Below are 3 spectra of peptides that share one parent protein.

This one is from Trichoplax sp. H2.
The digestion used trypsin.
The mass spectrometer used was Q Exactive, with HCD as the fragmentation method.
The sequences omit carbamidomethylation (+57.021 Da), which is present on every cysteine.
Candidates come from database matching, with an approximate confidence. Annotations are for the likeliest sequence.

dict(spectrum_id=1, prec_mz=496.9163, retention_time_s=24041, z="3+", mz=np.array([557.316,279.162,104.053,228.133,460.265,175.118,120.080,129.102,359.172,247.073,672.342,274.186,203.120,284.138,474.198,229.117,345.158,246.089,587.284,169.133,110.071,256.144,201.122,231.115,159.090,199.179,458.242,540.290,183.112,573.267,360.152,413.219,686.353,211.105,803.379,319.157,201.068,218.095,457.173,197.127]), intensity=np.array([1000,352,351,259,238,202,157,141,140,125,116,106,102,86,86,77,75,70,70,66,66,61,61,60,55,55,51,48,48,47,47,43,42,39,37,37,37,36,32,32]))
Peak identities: 175.118 = y1 +R, 274.186 = y2 +V, 460.265 = y3 +W, 557.316 = y4 +P, 279.162 = y4(2+), 672.342 = y5 +D, 803.379 = y6 +M, 228.133 = b2 +IN, 359.172 = b3 +M, 458.242 = b4 +V, 587.284 = b5 +E, 686.353 = b6 +V, 540.290 = y4-NH3, 211.105 = b2-NH3, 201.122 = int. VE-CO, 203.120 = int. MV-CO, 218.095 = int. NM-CO, 229.117 = int. VE, 231.115 = int. MV, 246.089 = int. NM, 247.073 = int. MD, 256.144 = int. PW-CO, 284.138 = int. PW, 345.158 = int. NMV, 474.198 = int. NMVE, 104.053 = immonium M, 159.090 = immonium W
Top hit: INMVEVMDPWVR - 0.99

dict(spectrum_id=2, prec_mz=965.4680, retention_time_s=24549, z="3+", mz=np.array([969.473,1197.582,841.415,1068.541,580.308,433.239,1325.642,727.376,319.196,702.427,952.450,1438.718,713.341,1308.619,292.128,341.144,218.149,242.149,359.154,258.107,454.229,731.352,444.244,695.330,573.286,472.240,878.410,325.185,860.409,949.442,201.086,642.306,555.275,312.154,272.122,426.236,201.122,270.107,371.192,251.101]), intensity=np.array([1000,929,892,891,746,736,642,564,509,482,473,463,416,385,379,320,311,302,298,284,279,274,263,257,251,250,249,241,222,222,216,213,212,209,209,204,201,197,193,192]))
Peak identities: 218.149 = y2 +AK, 319.196 = y3 +T, 433.239 = y4 +N, 580.308 = y5 +F, 727.376 = y6 +F, 841.415 = y7 +N, 969.473 = y8 +Q, 1068.541 = y9 +V, 1197.582 = y10 +E, 1325.642 = y11 +Q, 1438.718 = y12 +L, 272.122 = b3 +AAE, 359.154 = b4 +S, 472.240 = b5 +L, 573.286 = b6 +T, 731.352 = b8 +SA, 201.122 = y2-NH3, 952.450 = y8-NH3, 1308.619 = y11-NH3, 341.144 = b4-H2O, 454.229 = b5-H2O, 555.275 = b6-H2O, 642.306 = b7-H2O, 713.341 = b8-H2O, 860.409 = b9-H2O, 444.244 = a5, 201.086 = int. AE, 242.149 = int. QL, 258.107 = int. QE, 292.128 = int. YQ, 371.192 = int. LQE
Top hit: AAESLTSAFATDYQLQEVQNFFNTAK - 0.99

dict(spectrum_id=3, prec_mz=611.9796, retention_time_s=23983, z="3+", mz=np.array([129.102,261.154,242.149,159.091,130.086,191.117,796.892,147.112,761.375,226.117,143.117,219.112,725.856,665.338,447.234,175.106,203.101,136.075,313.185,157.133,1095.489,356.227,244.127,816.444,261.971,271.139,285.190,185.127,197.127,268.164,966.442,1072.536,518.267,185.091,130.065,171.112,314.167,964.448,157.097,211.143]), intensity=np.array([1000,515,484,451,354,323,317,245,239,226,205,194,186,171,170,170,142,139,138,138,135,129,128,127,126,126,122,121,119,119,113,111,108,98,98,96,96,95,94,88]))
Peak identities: 147.112 = y1 +K, 261.154 = y2 +N, 447.234 = y3 +W, 518.267 = y4 +A, 665.338 = y5 +F, 966.442 = y7 +WD, 1095.489 = y8 +E, 725.856 = y12(2+), 761.375 = y13(2+) +A, 796.892 = y14(2+) +A, 242.149 = b3 +AGI, 313.185 = b4 +A, 129.102 = y1-H2O, 130.086 = y1-NH3, 244.127 = y2-NH3, 285.190 = a4, 143.117 = int. GI-CO, 157.133 = int. IA-CO, 171.112 = int. GI, 185.127 = int. IA, 191.117 = int. FA-CO, 219.112 = int. FA, 356.227 = int. GGLK, 159.091 = immonium W
Top hit: AGIAAGGLKEWDFAWNK - 0.99

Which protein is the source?
Aminopeptidase (TRIADDRAFT_36517, B3S7T8, Trichoplax adhaerens).

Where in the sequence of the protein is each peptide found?
INMVEVMDPWVR (446-457), AGIAAGGLKEWDFAWNK (707-723), AAESLTSAFATDYQLQEVQNFFNTAK (809-834).

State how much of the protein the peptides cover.
In residues: 55 of 874, or 6%.